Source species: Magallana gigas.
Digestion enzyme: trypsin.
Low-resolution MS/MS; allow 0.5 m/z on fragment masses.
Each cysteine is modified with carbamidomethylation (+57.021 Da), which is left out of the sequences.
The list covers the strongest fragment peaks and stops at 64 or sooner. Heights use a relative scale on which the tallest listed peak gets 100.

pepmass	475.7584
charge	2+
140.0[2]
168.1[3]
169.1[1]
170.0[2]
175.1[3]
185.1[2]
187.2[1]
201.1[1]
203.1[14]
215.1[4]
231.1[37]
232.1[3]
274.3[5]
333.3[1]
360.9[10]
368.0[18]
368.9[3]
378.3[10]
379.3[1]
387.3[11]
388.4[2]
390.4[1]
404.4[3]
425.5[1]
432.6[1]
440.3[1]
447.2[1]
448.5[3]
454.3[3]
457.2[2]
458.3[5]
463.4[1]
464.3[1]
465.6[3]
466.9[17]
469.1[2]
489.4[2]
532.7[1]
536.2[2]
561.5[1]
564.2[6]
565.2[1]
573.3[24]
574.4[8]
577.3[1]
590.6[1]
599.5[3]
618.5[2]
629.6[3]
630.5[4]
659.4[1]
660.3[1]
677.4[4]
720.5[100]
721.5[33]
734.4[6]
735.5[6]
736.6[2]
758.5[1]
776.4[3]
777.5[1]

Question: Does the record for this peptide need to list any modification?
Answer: No, there is none to report.

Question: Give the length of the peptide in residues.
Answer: The peptide has 7 residues.

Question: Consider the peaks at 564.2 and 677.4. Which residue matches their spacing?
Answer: A gap of 113.2 fits leucine or isoleucine (L/I), residue mass 113.1.

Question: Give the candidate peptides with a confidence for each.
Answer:
#1 TEFWIVR: 99%

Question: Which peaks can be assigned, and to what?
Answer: 720.5 (y5); 231.1 (b2); 721.5 (y5 13C); 573.3 (y4); 466.9 (precursor-H2O++); 203.1 (a2); 387.3 (y3); 378.3 (b3); 360.9 (y5++); 574.4 (y4 13C); 564.2 (b4); 274.3 (y2); 677.4 (b5); 175.1 (y1); 776.4 (b6); 388.4 (y3 13C); 379.3 (b3 13C); 777.5 (b6 13C); 565.2 (b4 13C)

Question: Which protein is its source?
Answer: cathepsin X (A0A8W8K2C9), residues 754 to 760; it is shared, with other genes numbering 4.

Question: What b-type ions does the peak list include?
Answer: b2, b3, b4, b5 and b6.